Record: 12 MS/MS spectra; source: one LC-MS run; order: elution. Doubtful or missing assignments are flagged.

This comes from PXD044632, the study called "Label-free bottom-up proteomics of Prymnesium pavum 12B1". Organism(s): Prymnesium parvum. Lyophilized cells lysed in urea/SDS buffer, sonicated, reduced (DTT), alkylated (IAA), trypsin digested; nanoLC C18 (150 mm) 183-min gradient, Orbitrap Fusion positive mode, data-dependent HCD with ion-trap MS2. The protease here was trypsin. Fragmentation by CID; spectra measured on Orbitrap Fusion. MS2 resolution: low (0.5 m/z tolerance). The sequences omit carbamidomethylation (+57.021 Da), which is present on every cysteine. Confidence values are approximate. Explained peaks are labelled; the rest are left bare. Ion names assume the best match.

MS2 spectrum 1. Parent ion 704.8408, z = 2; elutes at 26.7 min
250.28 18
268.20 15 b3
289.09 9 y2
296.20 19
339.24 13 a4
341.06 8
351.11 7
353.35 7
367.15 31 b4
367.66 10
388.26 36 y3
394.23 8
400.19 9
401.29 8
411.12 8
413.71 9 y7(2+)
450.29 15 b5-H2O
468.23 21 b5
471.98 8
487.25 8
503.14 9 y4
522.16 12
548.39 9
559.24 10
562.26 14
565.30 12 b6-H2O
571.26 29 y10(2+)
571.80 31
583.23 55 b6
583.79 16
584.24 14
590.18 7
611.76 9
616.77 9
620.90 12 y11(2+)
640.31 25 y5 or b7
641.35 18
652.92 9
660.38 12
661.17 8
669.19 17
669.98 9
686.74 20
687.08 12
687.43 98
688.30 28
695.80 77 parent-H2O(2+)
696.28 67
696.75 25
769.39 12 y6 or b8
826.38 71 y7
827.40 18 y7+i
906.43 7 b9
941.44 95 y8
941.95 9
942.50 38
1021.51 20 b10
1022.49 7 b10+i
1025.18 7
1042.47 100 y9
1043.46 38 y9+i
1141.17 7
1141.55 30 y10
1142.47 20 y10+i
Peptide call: APVVTN[+0.9840]GEHDVNR
Certainty: very strong
Theoretical neutral mass: 1407.6743 Da; Error: -5.1 ppm; Explained intensity: 55%; Bonds covered: 8 of 12; From protein: Uncharacterized protein (AB1Y20_020110, A0AB34JU89)

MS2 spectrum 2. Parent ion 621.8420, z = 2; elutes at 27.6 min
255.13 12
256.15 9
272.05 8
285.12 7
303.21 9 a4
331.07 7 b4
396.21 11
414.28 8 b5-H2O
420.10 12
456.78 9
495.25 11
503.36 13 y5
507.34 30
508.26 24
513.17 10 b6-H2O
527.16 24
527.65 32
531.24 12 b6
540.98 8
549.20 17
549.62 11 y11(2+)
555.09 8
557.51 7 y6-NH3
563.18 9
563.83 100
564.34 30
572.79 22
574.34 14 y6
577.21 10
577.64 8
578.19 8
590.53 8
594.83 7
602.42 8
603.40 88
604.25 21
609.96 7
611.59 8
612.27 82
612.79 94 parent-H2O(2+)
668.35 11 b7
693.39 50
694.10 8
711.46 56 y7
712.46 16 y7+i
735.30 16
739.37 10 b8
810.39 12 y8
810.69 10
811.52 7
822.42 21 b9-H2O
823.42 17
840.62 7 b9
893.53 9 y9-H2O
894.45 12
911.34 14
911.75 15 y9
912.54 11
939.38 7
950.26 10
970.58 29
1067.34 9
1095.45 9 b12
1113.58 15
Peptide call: GSSVTVHATGVVK picked at isotope +1
Certainty: very strong
Theoretical neutral mass: 1240.6776 Da; Explained intensity: 29%; Bonds covered: 8 of 12; From protein: peptidylprolyl isomerase (AB1Y20_010399, A0AB34IRU9)

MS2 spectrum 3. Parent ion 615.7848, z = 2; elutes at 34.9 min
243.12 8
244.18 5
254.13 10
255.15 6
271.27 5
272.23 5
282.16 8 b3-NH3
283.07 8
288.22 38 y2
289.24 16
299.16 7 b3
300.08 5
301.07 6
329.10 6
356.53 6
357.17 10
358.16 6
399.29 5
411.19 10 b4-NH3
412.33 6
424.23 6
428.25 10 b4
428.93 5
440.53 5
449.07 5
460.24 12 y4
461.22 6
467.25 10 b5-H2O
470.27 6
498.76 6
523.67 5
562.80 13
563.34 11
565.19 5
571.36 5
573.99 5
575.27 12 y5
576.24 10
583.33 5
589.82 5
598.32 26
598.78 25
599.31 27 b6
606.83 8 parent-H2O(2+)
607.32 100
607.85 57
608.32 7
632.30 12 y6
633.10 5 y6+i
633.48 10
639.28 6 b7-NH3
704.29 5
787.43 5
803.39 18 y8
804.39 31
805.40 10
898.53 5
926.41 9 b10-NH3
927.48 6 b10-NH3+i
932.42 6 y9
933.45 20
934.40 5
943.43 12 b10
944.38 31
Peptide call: QGIEGNGN[+0.9840]GDLR
Certainty: strong
Theoretical neutral mass: 1229.5636 Da; Error: -7.0 ppm; Explained intensity: 28%; Bonds covered: 6 of 11; From protein: Amine oxidase (AB1Y20_008853, A0AB34IUJ0)

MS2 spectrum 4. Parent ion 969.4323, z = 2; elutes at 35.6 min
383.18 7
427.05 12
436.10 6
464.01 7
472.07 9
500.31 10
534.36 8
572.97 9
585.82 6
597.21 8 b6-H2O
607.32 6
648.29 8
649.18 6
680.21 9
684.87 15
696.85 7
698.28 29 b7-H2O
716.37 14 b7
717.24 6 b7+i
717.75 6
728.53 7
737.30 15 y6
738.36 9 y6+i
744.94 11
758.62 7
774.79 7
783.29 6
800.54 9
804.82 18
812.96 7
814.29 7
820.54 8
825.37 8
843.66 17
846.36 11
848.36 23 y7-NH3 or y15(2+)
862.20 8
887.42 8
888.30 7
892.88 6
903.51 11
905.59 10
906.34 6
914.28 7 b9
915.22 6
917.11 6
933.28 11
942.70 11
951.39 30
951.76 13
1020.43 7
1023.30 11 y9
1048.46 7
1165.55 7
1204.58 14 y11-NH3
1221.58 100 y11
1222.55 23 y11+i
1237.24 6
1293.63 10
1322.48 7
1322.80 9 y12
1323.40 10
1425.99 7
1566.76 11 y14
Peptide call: VAAEDETPTGTQNGNYNR picked at isotope +1
Certainty: strong
Theoretical neutral mass: 1935.8559 Da; Explained intensity: 38%; Bonds covered: 5 of 17; From protein: SANT domain-containing protein (AB1Y20_021009, A0AB34JKB0)

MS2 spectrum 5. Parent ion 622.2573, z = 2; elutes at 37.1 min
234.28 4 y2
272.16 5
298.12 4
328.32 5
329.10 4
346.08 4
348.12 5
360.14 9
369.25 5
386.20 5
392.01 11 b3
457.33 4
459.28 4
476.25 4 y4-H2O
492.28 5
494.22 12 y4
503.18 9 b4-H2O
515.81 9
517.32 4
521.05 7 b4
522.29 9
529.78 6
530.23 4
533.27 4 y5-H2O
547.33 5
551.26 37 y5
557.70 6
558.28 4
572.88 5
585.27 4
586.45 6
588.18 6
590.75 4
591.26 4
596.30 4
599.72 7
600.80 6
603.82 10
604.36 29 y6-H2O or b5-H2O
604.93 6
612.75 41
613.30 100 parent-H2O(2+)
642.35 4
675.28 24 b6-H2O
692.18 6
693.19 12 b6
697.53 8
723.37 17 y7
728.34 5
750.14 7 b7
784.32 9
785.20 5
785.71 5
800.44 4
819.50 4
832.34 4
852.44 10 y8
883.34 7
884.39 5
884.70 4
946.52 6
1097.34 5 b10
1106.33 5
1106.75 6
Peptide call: [+27.9949]-M[+15.9949]DTETAGPYSK
Certainty: strong
Theoretical neutral mass: 1242.5074 Da; Error: -5.9 ppm; Explained intensity: 50%; Bonds covered: 6 of 10; From protein: Tr-type G domain-containing protein (AB1Y20_019518, A0AB34JRC3)

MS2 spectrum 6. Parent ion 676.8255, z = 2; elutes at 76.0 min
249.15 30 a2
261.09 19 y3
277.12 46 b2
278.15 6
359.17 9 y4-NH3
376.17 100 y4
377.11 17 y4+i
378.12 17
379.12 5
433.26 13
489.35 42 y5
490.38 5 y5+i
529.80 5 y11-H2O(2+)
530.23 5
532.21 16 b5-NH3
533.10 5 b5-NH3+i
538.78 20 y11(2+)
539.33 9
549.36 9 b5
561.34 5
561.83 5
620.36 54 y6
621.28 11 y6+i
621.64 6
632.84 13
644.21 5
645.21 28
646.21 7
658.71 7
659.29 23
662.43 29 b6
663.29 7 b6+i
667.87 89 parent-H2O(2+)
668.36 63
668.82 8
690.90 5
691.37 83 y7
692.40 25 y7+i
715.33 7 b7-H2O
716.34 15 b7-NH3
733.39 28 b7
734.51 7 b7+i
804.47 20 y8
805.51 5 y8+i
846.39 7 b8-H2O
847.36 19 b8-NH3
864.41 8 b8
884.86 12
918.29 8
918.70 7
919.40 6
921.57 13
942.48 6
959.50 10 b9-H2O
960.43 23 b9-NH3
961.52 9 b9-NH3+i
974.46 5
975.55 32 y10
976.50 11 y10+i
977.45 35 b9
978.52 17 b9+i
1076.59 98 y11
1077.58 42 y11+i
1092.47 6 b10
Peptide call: FETGNLAMIN[+0.9840]GGK
Certainty: very strong
Theoretical neutral mass: 1351.6442 Da; Error: -5.7 ppm; Explained intensity: 78%; Bonds covered: 8 of 12; From protein: 40S ribosomal protein S4 (AB1Y20_009861, A0AB34K5G3)

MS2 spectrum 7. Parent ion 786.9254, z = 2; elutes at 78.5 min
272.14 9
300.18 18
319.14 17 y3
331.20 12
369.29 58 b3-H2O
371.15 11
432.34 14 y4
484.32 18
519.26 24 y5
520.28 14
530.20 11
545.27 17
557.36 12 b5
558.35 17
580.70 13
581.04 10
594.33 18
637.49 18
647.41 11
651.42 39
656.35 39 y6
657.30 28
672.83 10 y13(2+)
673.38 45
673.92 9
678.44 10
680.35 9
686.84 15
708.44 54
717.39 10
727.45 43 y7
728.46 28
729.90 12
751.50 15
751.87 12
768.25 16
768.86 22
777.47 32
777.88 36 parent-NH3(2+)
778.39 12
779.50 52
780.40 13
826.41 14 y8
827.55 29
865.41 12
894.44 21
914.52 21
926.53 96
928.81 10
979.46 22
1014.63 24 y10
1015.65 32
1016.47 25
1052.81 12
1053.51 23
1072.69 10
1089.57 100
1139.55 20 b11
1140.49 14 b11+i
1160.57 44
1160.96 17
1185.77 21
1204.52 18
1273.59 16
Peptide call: ILCGITSVAHSISGR picked at isotope +2
Certainty: strong
Theoretical neutral mass: 1569.8297 Da; Explained intensity: 22%; Bonds covered: 8 of 14; From protein: Guanine nucleotide-binding protein subunit beta (AB1Y20_002127, A0AB34J882)

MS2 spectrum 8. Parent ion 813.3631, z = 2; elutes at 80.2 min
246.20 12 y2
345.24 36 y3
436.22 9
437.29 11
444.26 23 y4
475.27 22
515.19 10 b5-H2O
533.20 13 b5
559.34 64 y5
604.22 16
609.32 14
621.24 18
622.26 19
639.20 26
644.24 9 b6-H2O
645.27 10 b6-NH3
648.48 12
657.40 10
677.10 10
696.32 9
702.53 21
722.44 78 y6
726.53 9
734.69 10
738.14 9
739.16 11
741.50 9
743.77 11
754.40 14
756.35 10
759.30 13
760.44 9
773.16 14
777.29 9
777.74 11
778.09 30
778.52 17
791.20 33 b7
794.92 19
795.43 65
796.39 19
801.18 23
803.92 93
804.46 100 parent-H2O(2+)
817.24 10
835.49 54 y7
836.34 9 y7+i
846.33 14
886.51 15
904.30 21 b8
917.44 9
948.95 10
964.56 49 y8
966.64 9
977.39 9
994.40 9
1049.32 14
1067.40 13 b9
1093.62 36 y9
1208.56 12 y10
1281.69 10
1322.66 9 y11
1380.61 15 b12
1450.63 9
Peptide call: TSDNDEELYDVVAR
Certainty: very strong
Theoretical neutral mass: 1624.7217 Da; Error: -6.2 ppm; Explained intensity: 46%; Bonds covered: 10 of 13; From protein: CHK kinase-like domain-containing protein (AB1Y20_002776, A0AB34JC41)

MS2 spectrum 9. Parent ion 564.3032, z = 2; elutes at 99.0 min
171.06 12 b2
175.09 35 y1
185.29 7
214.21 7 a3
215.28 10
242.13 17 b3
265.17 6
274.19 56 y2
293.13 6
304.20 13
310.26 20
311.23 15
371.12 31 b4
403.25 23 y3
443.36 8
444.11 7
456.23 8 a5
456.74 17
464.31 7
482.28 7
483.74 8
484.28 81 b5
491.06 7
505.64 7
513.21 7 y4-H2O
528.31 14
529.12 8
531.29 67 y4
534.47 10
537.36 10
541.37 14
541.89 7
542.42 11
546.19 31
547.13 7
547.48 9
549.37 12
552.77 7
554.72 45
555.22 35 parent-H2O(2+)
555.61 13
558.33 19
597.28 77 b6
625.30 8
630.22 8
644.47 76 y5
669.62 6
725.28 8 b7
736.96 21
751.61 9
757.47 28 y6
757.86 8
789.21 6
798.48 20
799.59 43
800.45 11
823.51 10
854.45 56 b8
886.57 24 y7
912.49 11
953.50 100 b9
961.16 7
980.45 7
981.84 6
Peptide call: [+27.9949]-AAAEIIQEVR
Certainty: strong
Theoretical neutral mass: 1126.5982 Da; Error: -5.7 ppm; Explained intensity: 58%; Bonds covered: 8 of 9; From protein: H(+)-exporting diphosphatase (AB1Y20_003728, A0AB34J831)

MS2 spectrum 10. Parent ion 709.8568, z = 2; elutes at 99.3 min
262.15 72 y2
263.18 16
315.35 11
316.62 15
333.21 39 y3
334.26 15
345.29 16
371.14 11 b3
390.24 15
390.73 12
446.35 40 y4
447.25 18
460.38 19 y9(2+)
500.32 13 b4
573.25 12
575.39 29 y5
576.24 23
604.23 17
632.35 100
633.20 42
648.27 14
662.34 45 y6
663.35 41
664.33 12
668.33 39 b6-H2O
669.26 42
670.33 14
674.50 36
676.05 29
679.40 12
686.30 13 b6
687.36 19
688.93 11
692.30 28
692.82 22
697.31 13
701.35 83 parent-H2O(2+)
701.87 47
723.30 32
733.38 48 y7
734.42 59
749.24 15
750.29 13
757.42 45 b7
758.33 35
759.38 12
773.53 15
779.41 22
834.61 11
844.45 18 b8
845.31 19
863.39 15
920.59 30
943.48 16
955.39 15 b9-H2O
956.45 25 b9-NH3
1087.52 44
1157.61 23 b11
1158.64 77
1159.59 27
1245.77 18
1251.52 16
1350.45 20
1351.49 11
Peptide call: [+27.9949]-TLQESVASELASR
Certainty: strong
Theoretical neutral mass: 1417.7049 Da; Error: -4.1 ppm; Explained intensity: 33%; Bonds covered: 8 of 12; From protein: F-ATPase gamma subunit (AB1Y20_023323, A0AB34JGA5)

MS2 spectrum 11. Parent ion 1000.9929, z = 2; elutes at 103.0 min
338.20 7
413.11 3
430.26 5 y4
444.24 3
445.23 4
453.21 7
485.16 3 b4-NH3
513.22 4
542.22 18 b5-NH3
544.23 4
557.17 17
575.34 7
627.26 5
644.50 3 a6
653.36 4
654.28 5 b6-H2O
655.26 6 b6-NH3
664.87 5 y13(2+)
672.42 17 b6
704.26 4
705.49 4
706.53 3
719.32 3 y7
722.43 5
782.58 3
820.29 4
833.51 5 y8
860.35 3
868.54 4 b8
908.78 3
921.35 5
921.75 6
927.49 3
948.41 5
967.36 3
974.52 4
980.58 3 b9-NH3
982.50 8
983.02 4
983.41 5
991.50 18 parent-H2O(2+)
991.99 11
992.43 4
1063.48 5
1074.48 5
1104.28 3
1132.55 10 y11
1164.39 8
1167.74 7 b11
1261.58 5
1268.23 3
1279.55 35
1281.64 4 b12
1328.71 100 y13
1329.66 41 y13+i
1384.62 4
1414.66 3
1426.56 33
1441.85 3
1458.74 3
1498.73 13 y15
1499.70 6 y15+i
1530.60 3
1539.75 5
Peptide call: QEMLGLPVEGLNMGTGPEK picked at isotope +1
Certainty: strong
Theoretical neutral mass: 1998.9754 Da; Explained intensity: 50%; Bonds covered: 6 of 18; From protein: Glucosamine-6-phosphate isomerase (AB1Y20_000074, A0AB34K5C1)

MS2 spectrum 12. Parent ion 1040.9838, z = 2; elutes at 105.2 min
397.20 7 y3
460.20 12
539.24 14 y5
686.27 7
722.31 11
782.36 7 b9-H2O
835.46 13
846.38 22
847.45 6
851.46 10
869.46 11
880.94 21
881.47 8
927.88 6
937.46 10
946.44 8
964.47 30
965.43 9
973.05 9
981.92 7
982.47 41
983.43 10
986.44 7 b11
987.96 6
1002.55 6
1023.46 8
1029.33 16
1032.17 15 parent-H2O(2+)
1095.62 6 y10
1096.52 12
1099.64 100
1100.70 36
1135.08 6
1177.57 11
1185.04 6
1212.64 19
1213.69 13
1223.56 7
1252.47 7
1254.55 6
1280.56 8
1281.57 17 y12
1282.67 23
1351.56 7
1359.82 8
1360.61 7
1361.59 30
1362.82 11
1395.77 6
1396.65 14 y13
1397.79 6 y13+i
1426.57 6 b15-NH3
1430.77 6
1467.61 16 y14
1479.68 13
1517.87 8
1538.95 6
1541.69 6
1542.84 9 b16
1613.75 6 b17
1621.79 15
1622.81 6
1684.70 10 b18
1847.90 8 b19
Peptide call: AEAAEAAAN[+0.9840]GEWEAAVAAYSK
Certainty: moderate